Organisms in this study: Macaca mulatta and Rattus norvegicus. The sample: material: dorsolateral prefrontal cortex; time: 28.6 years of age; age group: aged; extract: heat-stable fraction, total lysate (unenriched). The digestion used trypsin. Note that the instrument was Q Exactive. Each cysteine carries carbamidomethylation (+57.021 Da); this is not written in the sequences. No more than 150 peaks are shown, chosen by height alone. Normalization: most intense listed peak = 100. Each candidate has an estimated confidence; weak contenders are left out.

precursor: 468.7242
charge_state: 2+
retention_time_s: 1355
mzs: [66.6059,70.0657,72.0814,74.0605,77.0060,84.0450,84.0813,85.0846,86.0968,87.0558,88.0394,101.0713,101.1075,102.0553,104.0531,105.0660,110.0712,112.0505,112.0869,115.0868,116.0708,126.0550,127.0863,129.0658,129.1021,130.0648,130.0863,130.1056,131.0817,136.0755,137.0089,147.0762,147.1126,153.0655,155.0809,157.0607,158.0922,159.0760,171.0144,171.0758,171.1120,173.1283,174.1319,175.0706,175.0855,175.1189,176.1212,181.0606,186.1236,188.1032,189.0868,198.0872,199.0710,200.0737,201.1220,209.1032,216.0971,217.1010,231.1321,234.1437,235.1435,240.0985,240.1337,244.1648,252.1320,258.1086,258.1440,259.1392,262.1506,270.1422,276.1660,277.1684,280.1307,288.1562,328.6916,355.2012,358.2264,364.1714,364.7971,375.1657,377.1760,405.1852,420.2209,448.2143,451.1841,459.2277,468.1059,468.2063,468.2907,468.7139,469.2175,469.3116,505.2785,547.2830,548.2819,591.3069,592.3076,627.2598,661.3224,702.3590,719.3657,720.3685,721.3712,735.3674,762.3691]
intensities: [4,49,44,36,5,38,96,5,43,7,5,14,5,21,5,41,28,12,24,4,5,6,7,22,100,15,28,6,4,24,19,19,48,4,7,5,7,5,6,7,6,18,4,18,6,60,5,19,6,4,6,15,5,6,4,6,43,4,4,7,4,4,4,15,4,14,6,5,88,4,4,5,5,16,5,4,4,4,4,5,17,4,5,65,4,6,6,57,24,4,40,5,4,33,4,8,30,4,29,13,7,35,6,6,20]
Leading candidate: SSTNVADSR (confidence 0.99)
Elemental formula: C35H61N13O17
Calculated mass: 935.4308 Da
Bonds covered: 7 of 8
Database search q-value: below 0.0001
Organism: Macaca mulatta
Measured neutral mass: 935.434 Da
Residues the ladder does not order: none
Marked peaks:
  72.0814 immonium V
  74.0605 immonium T
  87.0558 immonium N
  88.0394 immonium D
  112.0869 immonium R-NH3
  147.0762 a2
  157.0607 b2-H2O
  158.0922 y1-NH3
  175.0706 b2
  175.1189 y1
  176.1212 y1 iso1
  216.0971 y4-NH3++
  258.1086 b3-H2O
  262.1506 y2
  377.1760 y3
  448.2143 y4
  547.2830 y5
  548.2819 y5 iso1
  661.3224 y6
  762.3691 y7